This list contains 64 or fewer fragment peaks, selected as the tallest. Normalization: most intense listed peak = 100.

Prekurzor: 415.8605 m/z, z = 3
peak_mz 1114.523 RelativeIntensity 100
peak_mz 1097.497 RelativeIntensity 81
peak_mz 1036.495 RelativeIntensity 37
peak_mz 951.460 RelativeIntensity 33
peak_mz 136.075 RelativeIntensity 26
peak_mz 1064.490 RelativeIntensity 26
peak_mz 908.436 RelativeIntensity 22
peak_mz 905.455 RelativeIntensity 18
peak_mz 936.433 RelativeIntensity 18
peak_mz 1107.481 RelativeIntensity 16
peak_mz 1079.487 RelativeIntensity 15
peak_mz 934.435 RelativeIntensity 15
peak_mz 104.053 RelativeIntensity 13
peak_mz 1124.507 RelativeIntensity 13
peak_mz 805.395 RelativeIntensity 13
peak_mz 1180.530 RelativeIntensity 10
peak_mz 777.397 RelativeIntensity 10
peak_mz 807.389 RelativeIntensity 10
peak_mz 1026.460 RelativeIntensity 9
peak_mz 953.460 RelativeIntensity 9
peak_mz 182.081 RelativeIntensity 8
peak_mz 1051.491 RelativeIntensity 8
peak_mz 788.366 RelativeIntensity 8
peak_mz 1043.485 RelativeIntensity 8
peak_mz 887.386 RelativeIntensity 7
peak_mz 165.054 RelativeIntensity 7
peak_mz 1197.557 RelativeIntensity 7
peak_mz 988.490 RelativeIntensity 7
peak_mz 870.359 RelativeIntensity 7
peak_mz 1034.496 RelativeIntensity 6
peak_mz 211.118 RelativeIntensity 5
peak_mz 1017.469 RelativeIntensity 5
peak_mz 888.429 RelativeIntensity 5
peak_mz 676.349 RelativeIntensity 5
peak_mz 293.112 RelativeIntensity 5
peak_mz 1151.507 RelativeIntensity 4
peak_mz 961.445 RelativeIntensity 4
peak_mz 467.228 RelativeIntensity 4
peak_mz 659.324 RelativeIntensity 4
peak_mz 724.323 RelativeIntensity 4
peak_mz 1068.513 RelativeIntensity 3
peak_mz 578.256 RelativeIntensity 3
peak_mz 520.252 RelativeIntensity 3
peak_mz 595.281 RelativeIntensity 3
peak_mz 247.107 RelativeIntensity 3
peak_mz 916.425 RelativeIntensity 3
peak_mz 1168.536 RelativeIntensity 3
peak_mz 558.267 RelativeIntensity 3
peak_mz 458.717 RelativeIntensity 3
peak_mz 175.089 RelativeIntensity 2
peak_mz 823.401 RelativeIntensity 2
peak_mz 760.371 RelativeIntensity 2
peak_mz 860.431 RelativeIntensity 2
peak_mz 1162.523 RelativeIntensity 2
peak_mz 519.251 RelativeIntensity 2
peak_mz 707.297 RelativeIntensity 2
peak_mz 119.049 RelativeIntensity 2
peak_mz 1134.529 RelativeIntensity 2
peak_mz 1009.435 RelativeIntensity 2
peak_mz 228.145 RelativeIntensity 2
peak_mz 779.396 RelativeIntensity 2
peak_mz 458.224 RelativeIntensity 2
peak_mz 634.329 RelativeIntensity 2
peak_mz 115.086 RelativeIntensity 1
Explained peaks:
| m/z | ion |
|---|---|
| 182.081 | y1 +Y |
| 595.281 | y4 +REQ |
| 724.323 | y5 +E |
| 887.386 | y6 +Y |
| 1043.485 | y7 +R |
| 1114.523 | y8 +A |
| 807.389 | b6 |
| 936.433 | b7 +E |
| 1064.490 | b8 +Q |
| 293.112 | y2-NH3 |
| 578.256 | y4-NH3 |
| 707.297 | y5-NH3 |
| 870.359 | y6-NH3 |
| 1026.460 | y7-NH3 |
| 1097.497 | y8-NH3 |
| 175.089 | a2 |
| 779.396 | a6 |
| 908.436 | a7 |
| 1036.495 | a8 |
| 228.145 | int AR |
| 520.252 | int ARYE |
| 104.053 | immonium M |
| 136.075 | immonium Y |
Interpretation: MARYEREQY [high, 99%]
Modifications: none | Formula: C53H80N16O17S | Monoisotopic mass: 1244.5608 Da | Backbone bonds with an ion: 8 of 8 | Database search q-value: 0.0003 | Observed mass: 1244.560 Da | Order not fixed by the main ion series: none

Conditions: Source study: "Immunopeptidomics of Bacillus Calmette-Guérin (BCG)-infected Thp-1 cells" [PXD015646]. Sample conditions: organism: Homo sapiens infected with Mycobacterium bovis BCG; strain: THP-1; material: macrophage-like cells (PMA-differentiated); treatment: infection with BCG-GFP; extract: HLA class I-bound peptides (W6/32 immunoprecipitation); fraction: pooled odd HPLC fractions. Enzyme: none (no digestion step). Note that the instrument was Orbitrap Fusion Lumos.